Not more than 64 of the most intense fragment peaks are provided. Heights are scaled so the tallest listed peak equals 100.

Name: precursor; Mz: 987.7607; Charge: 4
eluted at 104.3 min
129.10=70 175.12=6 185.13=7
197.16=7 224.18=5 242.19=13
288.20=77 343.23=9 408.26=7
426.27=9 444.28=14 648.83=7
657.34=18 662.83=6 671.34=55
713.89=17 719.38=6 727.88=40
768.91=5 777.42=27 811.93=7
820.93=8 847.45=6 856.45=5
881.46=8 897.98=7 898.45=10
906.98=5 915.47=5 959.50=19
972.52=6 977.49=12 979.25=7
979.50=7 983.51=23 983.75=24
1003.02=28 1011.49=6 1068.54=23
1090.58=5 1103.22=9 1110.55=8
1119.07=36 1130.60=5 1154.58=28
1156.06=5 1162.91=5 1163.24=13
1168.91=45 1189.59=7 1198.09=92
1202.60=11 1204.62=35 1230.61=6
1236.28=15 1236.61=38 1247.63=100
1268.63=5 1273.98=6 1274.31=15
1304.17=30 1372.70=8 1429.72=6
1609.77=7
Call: KLTTPTYGDLNHLVSATMSGVTTC[Carbamidomethyl]LRFPGQLNADLR (prob. 0.99)
PTMs: carbamidomethylation on C24; Monoisotopic mass: 3947.0033 Da; Error: +2.6 ppm; Share of listed intensity explained: 81%; Backbone bonds with an ion: 19 of 35; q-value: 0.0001; Measured neutral mass: 3947.014 Da
Marked peaks: 175.12: y(1), 224.18: b(2)-H2O, 242.19: b(2), 288.20: y(2), 343.23: b(3), 426.27: b(4)-H2O, 444.28: b(4), 662.83: b(12)-NH3²⁺, 671.34: b(12)²⁺, 719.38: b(13)-NH3²⁺, 727.88: b(13)²⁺, 768.91: b(14)-NH3²⁺, 777.42: b(14)²⁺, 811.93: b(15)-H2O²⁺, 820.93: b(15)²⁺, 847.45: b(16)-H2O²⁺, 856.45: b(16)²⁺, 881.46: y(15)²⁺, 897.98: b(17)-H2O²⁺, 906.98: b(17)²⁺, 915.47: y(25)³⁺, 959.50: y(17)²⁺, 977.49: b(9), 983.51: precursor-NH3⁴⁺, 983.75: precursor-NH3⁴⁺+i, 1003.02: y(18)²⁺, 1068.54: y(19)²⁺, 1090.58: b(10), 1110.55: y(20)-NH3²⁺, 1119.07: y(20)²⁺, 1130.60: y(10), 1154.58: y(21)²⁺, 1168.91: y(32)³⁺, 1189.59: y(22)-NH3²⁺, 1198.09: y(22)²⁺, 1202.60: y(33)³⁺, 1204.62: b(11), 1236.28: y(34)³⁺, 1236.61: y(34)³⁺+i, 1247.63: y(23)²⁺, 1273.98: y(35)³⁺, 1274.31: y(35)³⁺+i, 1304.17: y(24)²⁺, 1372.70: y(25)²⁺, 1429.72: y(26)²⁺

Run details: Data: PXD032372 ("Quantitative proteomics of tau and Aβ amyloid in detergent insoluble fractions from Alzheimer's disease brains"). Sample from Homo sapiens. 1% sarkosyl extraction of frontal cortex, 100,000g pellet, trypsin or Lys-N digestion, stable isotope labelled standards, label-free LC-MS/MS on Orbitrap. Conditions of this sample: material: frontal cortex; clinical group: Alzheimer's disease. Protease for the digest: Lys-N. Note that the data were acquired on Orbitrap Eclipse with HCD fragmentation.